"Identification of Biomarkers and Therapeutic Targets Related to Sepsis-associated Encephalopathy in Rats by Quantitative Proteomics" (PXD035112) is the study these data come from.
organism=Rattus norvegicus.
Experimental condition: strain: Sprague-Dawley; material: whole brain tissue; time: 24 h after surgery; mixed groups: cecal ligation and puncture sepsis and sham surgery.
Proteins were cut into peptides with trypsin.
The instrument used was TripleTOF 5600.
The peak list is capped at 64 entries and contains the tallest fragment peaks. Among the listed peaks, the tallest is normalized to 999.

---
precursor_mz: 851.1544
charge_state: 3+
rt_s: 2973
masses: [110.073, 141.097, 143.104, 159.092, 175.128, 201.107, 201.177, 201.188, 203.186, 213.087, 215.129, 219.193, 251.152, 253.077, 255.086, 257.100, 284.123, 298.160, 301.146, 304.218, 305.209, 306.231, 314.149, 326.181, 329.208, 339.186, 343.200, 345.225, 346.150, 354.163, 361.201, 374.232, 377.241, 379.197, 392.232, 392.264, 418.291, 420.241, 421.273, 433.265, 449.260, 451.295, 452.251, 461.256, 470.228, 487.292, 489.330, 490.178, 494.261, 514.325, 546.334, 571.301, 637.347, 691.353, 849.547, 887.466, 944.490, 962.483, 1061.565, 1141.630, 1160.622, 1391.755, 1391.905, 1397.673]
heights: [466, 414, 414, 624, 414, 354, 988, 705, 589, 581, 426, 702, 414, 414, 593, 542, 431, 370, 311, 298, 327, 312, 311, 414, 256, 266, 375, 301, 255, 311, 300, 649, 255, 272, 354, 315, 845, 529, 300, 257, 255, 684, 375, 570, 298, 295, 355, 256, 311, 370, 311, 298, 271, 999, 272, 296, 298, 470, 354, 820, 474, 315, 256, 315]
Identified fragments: immonium H (110.073), y2++ (304.218), tag ion (305.209), b4+ (691.353), y4+ (849.547), b6-H2O+ (887.466), b7-H2O+ (944.490), b8+ (1061.565), y6+ (1141.630)
Suggested sequence: (+304.21)-SSPDLTGVVHIYEELK(+304.21)R [very likely, 90%]
Elemental formula: C100[13C]14H187N29[15N]2O34; Precursor error: +5.7 ppm; Backbone bonds with an ion: 5 of 16; Taxon: Rattus norvegicus; Order taken from the database: S1-D4, L5-V8, V9-I11, Y12-E13, E14-L15, K16-R17